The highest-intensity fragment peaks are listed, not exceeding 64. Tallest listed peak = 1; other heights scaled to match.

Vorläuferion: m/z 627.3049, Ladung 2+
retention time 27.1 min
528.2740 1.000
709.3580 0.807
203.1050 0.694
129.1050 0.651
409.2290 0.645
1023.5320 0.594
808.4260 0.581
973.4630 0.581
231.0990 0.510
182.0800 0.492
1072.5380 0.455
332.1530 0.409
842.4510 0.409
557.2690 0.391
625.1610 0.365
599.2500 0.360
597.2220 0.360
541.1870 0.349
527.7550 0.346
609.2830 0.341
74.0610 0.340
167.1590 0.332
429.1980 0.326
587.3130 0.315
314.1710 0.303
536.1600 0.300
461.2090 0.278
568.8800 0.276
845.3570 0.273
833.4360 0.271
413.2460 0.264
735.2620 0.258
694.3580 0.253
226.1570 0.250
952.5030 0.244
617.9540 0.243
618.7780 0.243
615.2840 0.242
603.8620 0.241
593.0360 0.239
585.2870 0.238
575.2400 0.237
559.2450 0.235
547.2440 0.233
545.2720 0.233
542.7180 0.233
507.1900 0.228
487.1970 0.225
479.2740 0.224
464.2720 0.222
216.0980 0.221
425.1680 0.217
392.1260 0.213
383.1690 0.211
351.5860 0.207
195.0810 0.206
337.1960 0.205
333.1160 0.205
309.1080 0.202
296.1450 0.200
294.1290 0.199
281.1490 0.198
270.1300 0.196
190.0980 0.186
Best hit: TETNVDGQKVY
Confidence: confident
Modified residues: none; Neutral mass: 1252.595 Da; Order not fixed by the main ion series: T1-E2, D6-Q8
Peak assignments:
182.0800	y1
281.1490	y2
709.3580	y6
808.4260	y7
1023.5320	y9
231.0990	b2
332.1530	b3
845.3570	b8
973.4630	b9
1072.5380	b10
527.7550	b10-H2O^2+
74.0610	a1
203.1050	a2

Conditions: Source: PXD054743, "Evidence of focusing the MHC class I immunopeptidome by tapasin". Biological source: Homo sapiens. Recorded for this sample: strain: LCL 721.220; material: B-lymphoblast cell line; genotype: HLA-B*44:02 with tapasin; extract: MHC class I immunoaffinity purified peptides, acid eluted; fraction: 6. Which protease was used? None; the peptides were measured undigested. Recorded on TripleTOF 5600.